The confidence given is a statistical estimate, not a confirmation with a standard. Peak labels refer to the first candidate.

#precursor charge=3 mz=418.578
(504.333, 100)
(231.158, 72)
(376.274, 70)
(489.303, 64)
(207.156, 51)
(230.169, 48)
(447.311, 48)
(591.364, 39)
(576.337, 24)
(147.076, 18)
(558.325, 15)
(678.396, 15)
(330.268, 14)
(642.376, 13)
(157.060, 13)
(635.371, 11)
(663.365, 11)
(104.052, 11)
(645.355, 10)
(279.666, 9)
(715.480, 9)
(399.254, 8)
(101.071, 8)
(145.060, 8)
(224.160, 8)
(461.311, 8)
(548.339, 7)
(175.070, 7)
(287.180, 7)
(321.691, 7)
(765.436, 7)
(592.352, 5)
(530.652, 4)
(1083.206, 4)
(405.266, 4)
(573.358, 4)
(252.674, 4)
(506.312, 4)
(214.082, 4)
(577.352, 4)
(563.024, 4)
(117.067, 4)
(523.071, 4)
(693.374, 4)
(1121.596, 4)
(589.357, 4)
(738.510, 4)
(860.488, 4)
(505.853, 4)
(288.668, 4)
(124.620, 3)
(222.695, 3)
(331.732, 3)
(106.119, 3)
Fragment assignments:
376.27  y1+
447.31  y2+
224.16  y2++
504.33  y3+
252.67  y3++
591.36  y4+
678.40  y5+
765.44  y6+
489.30  b2+
576.34  b3+
288.67  b3++
663.37  b4+
573.36  y4-H2O+
287.18  y4-H2O++
558.33  b3-H2O+
279.67  b3-H2O++
645.36  b4-H2O+
330.27  a1+
461.31  a2+
548.34  a3+
635.37  a4+
117.07  int(SG-CO)
145.06  int(SG)
147.08  int(SS-CO)
157.06  int(SS-H2O)
175.07  int(SS)
104.05  immonium M
230.17  whole tag
Candidate sequences:
#1 K[TMT6plex]MSSSGAK[TMT6plex] (prob. 70%)
Observed mass: 1252.712 Da

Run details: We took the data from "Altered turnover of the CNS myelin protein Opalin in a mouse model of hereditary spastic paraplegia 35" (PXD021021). Material from Mus musculus was analysed. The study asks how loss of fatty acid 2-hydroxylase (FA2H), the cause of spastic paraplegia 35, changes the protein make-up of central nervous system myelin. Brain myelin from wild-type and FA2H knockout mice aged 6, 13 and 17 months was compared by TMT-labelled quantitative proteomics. Digestion: trypsin. The peptides were measured on LTQ Orbitrap Velos. Fragments with a clear isotope pattern were recalculated as singly charged ions.